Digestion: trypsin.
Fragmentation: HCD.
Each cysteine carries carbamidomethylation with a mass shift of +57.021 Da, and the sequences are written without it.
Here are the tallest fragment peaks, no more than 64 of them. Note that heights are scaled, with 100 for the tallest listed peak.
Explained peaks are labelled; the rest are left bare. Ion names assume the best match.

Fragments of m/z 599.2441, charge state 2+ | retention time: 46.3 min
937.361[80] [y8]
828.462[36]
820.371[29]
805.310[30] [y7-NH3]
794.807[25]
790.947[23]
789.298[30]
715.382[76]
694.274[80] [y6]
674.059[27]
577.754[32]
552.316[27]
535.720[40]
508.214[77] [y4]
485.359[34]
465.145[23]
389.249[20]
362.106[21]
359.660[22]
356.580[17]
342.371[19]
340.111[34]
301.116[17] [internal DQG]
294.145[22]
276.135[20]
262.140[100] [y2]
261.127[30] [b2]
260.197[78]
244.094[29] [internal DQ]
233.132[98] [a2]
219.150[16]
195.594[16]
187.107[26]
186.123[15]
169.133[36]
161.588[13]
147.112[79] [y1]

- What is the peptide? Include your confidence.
  1. M[Oxidation]LDQGEMDDK (0.98)

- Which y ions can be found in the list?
  y1, y2, y4, y6 and y8.

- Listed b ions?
  b2.

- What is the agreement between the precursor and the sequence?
  The computed m/z is 599.2417; the error is therefore +3.9 ppm.